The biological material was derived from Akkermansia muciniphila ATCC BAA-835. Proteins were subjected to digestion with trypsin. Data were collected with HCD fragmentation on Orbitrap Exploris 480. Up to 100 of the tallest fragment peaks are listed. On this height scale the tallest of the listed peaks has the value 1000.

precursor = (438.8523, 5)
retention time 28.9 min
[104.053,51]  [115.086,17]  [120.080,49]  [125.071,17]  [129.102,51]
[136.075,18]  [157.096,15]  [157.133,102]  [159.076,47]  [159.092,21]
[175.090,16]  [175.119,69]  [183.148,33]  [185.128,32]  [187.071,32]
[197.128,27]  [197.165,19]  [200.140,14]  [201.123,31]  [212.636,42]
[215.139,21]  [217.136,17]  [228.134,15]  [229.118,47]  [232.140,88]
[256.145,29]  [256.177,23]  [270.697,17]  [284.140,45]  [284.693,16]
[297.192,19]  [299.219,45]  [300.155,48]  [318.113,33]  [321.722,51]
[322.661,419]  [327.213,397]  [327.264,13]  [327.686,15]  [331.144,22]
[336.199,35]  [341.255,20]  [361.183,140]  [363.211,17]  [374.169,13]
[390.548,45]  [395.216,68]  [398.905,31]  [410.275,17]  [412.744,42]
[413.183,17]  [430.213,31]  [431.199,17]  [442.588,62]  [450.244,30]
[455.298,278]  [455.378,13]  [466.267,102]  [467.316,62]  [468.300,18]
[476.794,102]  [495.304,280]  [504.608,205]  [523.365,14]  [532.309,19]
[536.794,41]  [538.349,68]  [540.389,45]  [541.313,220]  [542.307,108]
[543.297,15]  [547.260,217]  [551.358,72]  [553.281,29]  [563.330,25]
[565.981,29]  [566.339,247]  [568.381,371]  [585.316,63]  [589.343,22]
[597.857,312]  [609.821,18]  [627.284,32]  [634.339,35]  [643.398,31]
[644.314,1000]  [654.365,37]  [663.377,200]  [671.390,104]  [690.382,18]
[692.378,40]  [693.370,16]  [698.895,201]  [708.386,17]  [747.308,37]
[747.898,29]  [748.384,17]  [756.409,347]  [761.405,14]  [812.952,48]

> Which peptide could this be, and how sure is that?
RVAPAALDAMIEKVGLSHRR
Chance of being right: 99%

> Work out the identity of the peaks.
[(104.053, "M immonium"), (120.080, "b2-NH3++"), (129.102, "int. VG-CO"), (157.096, "int. VG"), (157.133, "int. AL-CO"), (159.076, "int. DA-CO"), (175.119, "y1"), (185.128, "int. AL"), (187.071, "int. DA"), (201.123, "int. LS"), (212.636, "b4++"), (229.118, "int. LD"), (256.177, "b2"), (299.219, "a3"), (300.155, "int. ALD"), (318.113, "int. DAM"), (327.213, "b3"), (363.211, "y6++"), (398.905, "y10+++"), (412.744, "y7++"), (431.199, "int. LDAM"), (442.588, "y11+++"), (466.267, "y12+++"), (476.794, "y8++"), (495.304, "b5"), (504.608, "y13+++"), (532.309, "y9-H2O++"), (538.349, "a6"), (541.313, "y9++"), (542.307, "y14+++"), (565.981, "y15+++"), (566.339, "b6"), (589.343, "y10-NH3++"), (597.857, "y10++"), (654.365, "y11-H2O++"), (663.377, "y11++"), (690.382, "y12-NH3++"), (698.895, "y12++"), (708.386, "y6-NH3"), (747.898, "y13-NH3++"), (756.409, "y13++"), (812.952, "y14++")]
Likely co-fragmented peptide: KIVNLCPWEGR (3+, m/z 438.90): y2 232.140, b3 341.255, y3 361.183, b4 455.298, y4 547.260, b5 568.381, y5 644.314, b6 671.390